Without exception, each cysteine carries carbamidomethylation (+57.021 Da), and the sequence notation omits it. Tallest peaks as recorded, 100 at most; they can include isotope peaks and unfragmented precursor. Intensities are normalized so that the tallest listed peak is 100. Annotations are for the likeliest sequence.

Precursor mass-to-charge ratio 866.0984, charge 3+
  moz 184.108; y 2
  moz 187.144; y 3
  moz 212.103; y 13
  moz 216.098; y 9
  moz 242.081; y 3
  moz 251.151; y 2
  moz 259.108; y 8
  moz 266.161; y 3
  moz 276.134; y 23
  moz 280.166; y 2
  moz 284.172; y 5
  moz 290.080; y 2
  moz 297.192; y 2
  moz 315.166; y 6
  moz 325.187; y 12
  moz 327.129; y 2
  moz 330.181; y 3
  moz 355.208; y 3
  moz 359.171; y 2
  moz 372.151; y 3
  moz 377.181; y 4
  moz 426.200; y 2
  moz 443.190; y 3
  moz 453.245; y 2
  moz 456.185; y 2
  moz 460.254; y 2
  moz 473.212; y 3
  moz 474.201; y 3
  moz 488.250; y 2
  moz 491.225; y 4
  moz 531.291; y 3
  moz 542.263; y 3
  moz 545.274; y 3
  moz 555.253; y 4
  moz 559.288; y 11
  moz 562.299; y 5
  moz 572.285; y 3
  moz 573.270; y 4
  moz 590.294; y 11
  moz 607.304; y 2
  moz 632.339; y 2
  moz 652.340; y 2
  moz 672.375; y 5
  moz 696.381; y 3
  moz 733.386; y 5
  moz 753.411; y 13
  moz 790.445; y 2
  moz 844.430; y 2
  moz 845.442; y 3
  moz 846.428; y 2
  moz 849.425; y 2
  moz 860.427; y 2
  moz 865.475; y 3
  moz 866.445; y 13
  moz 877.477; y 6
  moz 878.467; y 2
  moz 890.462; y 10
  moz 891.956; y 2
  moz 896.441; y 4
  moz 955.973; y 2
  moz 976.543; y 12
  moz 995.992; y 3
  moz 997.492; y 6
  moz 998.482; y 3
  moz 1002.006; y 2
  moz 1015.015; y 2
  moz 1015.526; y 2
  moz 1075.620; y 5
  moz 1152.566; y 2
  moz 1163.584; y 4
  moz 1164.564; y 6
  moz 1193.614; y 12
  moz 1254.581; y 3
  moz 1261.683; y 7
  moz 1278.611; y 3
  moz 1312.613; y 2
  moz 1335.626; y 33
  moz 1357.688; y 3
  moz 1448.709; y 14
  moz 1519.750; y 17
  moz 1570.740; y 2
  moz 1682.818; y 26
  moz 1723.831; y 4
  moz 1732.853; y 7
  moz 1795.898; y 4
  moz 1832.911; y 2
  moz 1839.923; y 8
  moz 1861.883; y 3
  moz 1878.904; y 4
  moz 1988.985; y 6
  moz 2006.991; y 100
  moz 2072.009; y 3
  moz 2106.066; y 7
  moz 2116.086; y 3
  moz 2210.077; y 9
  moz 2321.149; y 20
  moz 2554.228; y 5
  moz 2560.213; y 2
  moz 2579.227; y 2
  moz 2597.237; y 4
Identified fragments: 184.108 (int(PN-CO)), 212.103 (int(PN)), 216.098 (int(TN)), 251.151 (int(IH)), 259.108 (b2-NH3), 266.161 (y2-H2O), 276.134 (b2), 284.172 (y2), 315.166 (int(TNV)), 325.187 (int(PNI)), 355.208 (y3), 359.171 (b3-H2O), 377.181 (b3), 473.212 (b4-H2O), 474.201 (b4-NH3), 488.250 (int(PNIY)), 491.225 (b4), 559.288 (int(PNIYA)), 562.299 (a5), 572.285 (b5-H2O), 573.270 (b5-NH3), 590.294 (b5), 672.375 (int(PNIYAI)), 696.381 (y6), 753.411 (y7), 860.427 (p-NH3+++), 890.462 (y8), 1152.566 (y21-NH3++), 1163.584 (y10), 1278.611 (y11), 1335.626 (y12), 1448.709 (y13), 1519.750 (y14), 1682.818 (y15), 1795.898 (y16), 1988.985 (y18-H2O), 2006.991 (y18), 2106.066 (y19), 2321.149 (y21)
Best hit: FQTNVPNIYAIGDCIHGPMLAHK, near certain, 99%
Modifications: only the fixed ones
Calculated mass: 2595.2726 Da
Precursor mass error: +0.3 ppm
Bond coverage: 16 of 22
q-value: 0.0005
Observed mass: 2595.273 Da
Order taken from the database: F1-Q2, P6-N7, C14-I15, P18-L20, H22-K23

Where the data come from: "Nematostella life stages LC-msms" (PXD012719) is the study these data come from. Derived from Nematostella vectensis. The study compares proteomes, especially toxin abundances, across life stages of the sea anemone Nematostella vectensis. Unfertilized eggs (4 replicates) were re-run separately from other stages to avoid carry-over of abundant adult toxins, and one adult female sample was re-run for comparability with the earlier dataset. Proteolysis was carried out with trypsin. Instrument of acquisition: Q Exactive. Charge deconvolution was applied to those fragments whose charge was readable.